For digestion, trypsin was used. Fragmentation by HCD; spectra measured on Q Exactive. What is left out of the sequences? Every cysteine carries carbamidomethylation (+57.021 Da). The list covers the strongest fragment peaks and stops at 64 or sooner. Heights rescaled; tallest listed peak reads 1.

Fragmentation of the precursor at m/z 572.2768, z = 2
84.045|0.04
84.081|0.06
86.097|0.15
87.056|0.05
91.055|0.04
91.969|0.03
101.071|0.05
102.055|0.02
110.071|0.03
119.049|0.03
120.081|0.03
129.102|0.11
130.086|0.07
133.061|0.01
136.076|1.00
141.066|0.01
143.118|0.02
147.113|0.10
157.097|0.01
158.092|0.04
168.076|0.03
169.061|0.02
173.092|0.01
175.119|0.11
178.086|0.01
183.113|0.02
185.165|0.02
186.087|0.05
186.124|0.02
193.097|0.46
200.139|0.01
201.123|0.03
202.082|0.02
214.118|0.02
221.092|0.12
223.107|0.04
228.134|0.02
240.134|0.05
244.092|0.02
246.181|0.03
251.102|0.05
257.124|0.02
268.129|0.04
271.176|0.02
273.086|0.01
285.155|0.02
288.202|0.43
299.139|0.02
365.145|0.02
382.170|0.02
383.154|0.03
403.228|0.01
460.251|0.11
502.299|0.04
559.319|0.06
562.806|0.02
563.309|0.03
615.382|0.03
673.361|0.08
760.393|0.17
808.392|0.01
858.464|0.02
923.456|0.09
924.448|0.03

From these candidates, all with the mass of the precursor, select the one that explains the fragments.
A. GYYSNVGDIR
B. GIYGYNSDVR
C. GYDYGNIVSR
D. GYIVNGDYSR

Option: A; peptide: GYYSNVGDIR. Ion matches (b and y): 9 for A, 1 for B, 3 for C and 4 for D.

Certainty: high
Peak assignments: 86.097 [imm. L/I] | 87.056 [imm. N] | 129.102 [int VG-28] | 136.076 [imm. Y] | 157.097 [int VG] | 158.092 [y1-17] | 175.119 [y1] | 186.124 [int NV-28] | 193.097 [a2] | 202.082 [int SN] | 214.118 [int NV] | 221.092 [b2] | 223.107 [int YS-28] | 251.102 [int YS] | 271.176 [y2-17] | 288.202 [y2] | 365.145 [int YSN] | 403.228 [y3] | 460.251 [y4] | 559.319 [y5] | 673.361 [y6] | 760.393 [y7] | 923.456 [y8]